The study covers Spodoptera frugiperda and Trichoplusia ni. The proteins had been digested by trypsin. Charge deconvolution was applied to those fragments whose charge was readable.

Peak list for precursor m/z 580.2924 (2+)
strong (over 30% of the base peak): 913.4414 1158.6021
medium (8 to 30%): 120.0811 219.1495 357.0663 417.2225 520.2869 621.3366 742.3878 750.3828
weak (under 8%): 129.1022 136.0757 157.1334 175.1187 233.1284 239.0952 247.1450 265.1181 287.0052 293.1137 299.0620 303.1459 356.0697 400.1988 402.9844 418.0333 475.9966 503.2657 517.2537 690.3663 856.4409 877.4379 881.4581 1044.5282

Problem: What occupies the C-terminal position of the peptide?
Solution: R (arginine).

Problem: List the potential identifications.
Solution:
1. FVYETPFTR: confident

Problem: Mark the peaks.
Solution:
| m/z | ion |
|---|---|
| 120.0811 | F immonium |
| 136.0757 | Y immonium |
| 175.1187 | y(1) |
| 219.1495 | a(2) |
| 247.1450 | b(2) |
| 265.1181 | internal YE-CO |
| 293.1137 | internal YE |
| 503.2657 | y(4)-NH3 |
| 520.2869 | y(4) |
| 621.3366 | y(5) |
| 750.3828 | y(6) |
| 913.4414 | y(7) |